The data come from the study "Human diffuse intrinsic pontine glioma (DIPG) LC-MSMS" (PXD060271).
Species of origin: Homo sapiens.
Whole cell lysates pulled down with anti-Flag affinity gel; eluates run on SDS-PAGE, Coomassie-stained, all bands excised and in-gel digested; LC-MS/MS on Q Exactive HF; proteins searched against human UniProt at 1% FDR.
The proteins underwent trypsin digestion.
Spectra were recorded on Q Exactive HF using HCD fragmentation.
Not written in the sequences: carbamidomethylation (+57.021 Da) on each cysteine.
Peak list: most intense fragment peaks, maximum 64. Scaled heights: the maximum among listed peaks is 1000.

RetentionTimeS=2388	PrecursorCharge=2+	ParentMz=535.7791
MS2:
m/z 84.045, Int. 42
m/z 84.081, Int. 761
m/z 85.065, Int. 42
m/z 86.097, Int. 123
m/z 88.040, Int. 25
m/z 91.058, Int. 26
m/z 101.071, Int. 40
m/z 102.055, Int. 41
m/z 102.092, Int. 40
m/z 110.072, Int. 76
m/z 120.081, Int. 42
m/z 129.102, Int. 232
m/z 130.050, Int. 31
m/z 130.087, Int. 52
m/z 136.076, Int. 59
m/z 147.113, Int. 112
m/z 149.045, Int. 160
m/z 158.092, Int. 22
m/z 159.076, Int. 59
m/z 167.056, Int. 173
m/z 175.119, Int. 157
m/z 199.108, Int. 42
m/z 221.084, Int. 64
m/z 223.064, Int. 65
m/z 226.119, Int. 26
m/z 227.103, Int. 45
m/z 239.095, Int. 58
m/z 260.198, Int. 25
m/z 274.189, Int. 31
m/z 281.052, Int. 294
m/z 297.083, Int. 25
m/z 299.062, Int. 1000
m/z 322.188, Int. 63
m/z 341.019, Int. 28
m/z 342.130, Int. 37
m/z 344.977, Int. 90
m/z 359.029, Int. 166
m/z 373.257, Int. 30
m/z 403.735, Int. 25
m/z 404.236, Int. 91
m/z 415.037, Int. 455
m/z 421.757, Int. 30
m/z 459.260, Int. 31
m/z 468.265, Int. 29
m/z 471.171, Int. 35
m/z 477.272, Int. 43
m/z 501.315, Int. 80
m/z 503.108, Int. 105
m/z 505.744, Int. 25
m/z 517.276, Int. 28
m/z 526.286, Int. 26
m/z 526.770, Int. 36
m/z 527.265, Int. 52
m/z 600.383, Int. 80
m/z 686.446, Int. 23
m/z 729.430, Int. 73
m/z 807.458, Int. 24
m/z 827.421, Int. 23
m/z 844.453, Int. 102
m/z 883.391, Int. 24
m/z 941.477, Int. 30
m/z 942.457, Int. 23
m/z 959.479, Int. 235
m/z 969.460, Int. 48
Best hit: unidentified